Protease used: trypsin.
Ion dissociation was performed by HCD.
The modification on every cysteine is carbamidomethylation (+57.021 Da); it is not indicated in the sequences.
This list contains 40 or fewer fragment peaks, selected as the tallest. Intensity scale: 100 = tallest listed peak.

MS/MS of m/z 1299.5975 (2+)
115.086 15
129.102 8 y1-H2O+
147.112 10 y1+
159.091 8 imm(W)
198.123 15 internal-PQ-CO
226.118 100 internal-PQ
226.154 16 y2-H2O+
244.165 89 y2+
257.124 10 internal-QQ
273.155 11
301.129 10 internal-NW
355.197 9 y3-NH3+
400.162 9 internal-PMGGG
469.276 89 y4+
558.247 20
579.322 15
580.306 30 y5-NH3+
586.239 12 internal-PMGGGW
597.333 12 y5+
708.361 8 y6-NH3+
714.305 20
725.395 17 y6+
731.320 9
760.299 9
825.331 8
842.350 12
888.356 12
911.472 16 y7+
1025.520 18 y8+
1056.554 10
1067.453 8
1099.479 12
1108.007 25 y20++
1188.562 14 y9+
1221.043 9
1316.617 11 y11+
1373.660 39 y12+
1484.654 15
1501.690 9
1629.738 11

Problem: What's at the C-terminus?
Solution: Lysine, written K.

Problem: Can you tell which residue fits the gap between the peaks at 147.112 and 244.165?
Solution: It works out to 97.053, which fits proline (P) (residue mass 97.053).

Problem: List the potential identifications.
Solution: ASPQPMGGGWQQGGAYNWQQPQPK
Match probability: 99%
Other possibilities: none in contention